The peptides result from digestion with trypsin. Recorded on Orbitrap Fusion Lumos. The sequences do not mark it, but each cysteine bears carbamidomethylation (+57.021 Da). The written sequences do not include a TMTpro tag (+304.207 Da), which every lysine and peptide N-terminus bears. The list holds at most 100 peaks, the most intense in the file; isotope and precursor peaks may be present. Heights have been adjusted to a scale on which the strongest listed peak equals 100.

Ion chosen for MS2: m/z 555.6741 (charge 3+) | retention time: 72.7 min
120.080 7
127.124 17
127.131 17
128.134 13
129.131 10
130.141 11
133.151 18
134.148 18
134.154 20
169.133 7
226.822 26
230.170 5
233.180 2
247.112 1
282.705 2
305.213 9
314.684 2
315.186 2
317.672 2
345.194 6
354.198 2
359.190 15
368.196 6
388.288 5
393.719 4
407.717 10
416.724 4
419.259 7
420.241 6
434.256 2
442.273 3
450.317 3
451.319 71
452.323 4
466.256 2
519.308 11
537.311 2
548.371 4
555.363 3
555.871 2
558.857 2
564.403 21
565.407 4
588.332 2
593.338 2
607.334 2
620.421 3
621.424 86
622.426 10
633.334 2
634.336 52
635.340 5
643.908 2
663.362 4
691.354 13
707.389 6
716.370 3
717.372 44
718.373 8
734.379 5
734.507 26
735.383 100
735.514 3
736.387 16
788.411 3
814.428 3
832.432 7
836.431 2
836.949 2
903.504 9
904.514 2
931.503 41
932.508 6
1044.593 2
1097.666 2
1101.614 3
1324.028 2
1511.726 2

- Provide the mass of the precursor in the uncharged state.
  1664.000 Da, where the mass equals 3 times (m/z − 1.00728).

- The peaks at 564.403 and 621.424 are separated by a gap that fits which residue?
  Peak-to-peak difference 57.021; matches glycine (G), residue mass 57.021.

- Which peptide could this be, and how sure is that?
    S(+27.99)VDTPVIGLK | fairly high

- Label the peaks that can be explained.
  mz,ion
451.319,y1
564.403,y2
282.705,y2++
621.424,y3
734.507,y4
420.241,b1
519.308,b2
634.336,b3
735.383,b4
832.432,b5
931.503,b6
1044.593,b7
1101.614,b8
717.372,b4-H2O
814.428,b5-H2O
707.389,a4
903.504,a6
305.213,whole tag
127.124,reporter ion
127.131,reporter ion
128.134,reporter ion
129.131,reporter ion
130.141,reporter ion
133.151,reporter ion
134.148,reporter ion
134.154,reporter ion
452.323,y1 isotope
565.407,y2 isotope
622.426,y3 isotope
635.340,b3 isotope
718.373,b4-H2O isotope
735.514,y4 isotope
736.387,b4 isotope
904.514,a6 isotope
932.508,b6 isotope

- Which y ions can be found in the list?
  y1, y2, y3 and y4.

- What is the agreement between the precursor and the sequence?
  The calculated value is m/z 555.6741, and the resulting error is -0.1 ppm.

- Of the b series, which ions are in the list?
  b1, b2, b3, b4, b5, b6, b7 and b8.